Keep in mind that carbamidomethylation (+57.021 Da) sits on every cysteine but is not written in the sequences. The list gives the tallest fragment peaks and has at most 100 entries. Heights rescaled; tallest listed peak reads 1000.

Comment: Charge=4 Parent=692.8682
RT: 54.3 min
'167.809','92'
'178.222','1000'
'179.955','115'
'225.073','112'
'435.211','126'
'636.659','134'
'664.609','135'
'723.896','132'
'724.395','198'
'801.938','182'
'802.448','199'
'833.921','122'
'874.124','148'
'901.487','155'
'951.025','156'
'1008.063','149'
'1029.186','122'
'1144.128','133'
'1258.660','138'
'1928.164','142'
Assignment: NPESQAQLVAQGVAEQLSNRVAFRR
Estimated confidence: 0.60
Precursor neutral mass: 2767.444 Da
Fragment annotation: y12^2 at 723.896, y12^2 M+1 at 724.395, y14^2 at 801.938, y16^2 at 901.487, y17^2 at 951.025

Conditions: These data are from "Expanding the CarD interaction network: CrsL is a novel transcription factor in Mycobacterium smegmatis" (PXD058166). This one is from Mycolicibacterium smegmatis. enzyme=trypsin. Mass spectrometer Orbitrap Fusion Lumos, fragmentation HCD.